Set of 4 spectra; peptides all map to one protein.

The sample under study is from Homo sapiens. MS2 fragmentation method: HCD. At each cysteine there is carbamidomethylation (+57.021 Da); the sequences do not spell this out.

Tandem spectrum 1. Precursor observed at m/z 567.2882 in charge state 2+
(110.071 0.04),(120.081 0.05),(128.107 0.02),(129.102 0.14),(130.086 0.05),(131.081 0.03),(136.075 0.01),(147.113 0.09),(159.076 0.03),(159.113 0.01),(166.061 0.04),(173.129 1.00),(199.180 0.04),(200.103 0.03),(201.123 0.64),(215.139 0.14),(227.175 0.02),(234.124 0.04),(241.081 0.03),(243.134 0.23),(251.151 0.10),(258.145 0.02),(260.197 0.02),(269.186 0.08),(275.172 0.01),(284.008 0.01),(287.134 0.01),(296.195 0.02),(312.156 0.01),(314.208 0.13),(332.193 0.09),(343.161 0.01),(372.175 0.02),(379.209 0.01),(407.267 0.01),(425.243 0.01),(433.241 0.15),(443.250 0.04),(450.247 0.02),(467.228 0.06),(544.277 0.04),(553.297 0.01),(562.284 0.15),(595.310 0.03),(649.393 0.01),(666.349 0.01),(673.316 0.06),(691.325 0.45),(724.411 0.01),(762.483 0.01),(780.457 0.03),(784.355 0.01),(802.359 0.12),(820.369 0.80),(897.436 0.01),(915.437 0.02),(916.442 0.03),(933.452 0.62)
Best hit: SLIEEETGQK
Assignment confidence: 0.99
Assigned peaks: y1-H2O 129.102, y1-NH3 130.086, internal TG-CO 131.081, y1 147.113, internal TG 159.076, a2 173.129, internal LI-CO 199.180, b2 201.123, internal IE-CO 215.139, internal LI 227.175, internal IE 243.134, y2-NH3 258.145, y2 275.172, internal TGQ 287.134, b3-H2O 296.195, b3 314.208, y3 332.193, internal IEE 372.175, b4-H2O 425.243, y4 433.241, b4 443.250, y8++ 467.228, y5-H2O 544.277, y5 562.284, y6-H2O 673.316, y6 691.325, y7-H2O 802.359, y7 820.369, y8-H2O 915.437, y8 933.452

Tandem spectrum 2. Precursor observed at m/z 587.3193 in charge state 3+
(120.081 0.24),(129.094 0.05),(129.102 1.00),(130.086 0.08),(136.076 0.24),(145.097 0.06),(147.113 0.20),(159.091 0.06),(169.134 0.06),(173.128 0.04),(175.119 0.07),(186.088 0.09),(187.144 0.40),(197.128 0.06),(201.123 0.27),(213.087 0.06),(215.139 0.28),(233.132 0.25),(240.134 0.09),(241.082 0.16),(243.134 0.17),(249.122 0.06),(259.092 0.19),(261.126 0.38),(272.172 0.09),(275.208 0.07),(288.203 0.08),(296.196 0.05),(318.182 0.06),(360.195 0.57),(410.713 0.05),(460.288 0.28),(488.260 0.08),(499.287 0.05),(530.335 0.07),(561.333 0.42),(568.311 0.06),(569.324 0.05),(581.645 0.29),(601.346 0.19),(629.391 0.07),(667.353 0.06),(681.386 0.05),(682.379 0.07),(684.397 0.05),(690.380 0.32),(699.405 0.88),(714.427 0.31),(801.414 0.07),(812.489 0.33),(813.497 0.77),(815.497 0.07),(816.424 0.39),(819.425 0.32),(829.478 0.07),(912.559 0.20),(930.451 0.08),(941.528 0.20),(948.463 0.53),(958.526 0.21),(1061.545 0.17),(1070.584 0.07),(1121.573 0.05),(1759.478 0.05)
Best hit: KGALESLIEEETGQKK
Assignment confidence: 0.99
Assigned peaks: b3-H2O++ 120.081, y1-H2O 129.102, y1-NH3 130.086, y1 147.113, internal SL-CO 173.128, internal GQ 186.088, internal SL 201.123, internal LE-CO 215.139, b3-NH3 240.134, internal EE-H2O 241.082, internal LE 243.134, internal EE 259.092, y2 275.208, y4 460.288, b5 499.287, y5 561.333, b6-H2O 568.311, p-NH3+++ 581.645, b7-H2O 681.386, b7-NH3 682.379, y6 690.380, b7 699.405, y7-H2O 801.414, b8 812.489, y15++ 816.424, y7 819.425, y8-H2O 930.451, b9 941.528, y8 948.463, y9 1061.545, b10 1070.584

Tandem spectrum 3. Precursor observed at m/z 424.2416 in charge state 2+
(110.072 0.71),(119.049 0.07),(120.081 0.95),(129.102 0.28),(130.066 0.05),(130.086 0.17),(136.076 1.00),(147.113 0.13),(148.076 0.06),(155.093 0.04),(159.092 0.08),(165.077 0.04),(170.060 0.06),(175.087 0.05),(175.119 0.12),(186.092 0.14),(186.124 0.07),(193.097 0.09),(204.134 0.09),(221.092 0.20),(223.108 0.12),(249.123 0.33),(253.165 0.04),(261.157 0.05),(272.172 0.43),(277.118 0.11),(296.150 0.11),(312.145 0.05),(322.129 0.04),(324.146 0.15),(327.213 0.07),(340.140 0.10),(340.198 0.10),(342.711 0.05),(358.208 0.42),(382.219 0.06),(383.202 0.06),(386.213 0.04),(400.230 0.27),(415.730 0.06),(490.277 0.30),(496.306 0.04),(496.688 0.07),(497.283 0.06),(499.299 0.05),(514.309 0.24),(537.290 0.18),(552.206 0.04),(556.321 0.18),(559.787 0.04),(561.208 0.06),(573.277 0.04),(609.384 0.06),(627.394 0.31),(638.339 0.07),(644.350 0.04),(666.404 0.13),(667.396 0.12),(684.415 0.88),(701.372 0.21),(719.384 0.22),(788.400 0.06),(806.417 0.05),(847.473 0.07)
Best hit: YGLRPGGK
Assignment confidence: 0.99
Assigned peaks: y1-H2O 129.102, y1-NH3 130.086, imm Y 136.076, y1 147.113, y2-H2O 186.124, a2 193.097, y2 204.134, b2 221.092, y3 261.157, internal GLR 327.213, y4-H2O 340.198, y7++ 342.711, y4 358.208, p-NH3++ 415.730, b4 490.277, y5-NH3 497.283, y5 514.309, y6 627.394, b6 644.350, y7 684.415, b7 701.372, p 847.473

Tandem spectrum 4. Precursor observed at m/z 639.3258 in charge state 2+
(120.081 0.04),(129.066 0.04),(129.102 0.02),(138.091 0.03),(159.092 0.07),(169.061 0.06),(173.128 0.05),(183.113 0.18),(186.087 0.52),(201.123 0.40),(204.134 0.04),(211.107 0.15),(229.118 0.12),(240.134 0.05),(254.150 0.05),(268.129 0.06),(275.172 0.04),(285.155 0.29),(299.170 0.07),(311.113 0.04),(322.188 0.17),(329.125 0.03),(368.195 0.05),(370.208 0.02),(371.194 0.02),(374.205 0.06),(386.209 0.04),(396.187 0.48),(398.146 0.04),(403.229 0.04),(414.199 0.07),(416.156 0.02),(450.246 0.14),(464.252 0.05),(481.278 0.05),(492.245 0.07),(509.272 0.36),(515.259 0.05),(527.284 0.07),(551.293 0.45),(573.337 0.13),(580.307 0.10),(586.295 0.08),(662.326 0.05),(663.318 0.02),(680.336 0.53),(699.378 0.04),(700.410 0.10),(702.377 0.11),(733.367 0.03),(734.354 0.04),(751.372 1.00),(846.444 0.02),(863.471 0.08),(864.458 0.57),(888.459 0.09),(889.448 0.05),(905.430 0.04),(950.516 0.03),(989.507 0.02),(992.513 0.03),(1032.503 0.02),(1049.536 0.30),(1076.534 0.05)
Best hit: EVGQLAETQRF
Assignment confidence: 0.99
Assigned peaks: imm F 120.081, internal GQ 186.087, a2 201.123, b2-H2O 211.107, b2 229.118, b3-H2O 268.129, internal VGQ 285.155, internal GQL 299.170, y2 322.188, internal GQLA 370.208, b4-H2O 396.187, b4 414.199, y3 450.246, b5-H2O 509.272, internal ETQR 515.259, b5 527.284, y4 551.293, b6-H2O 580.307, y5-H2O 662.326, y5 680.336, y6-H2O 733.367, y6 751.372, y7-H2O 846.444, y7 864.458, y8 992.513, y9-NH3 1032.503, y9 1049.536

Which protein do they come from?
Progonadoliberin-1 (GNRH1, P01148).

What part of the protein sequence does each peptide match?
YGLRPGGK (28-35), EVGQLAETQRF (51-61), KGALESLIEEETGQKK (76-91), SLIEEETGQK (81-90).

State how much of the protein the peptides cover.
38% of the sequence (35 out of 92 residues).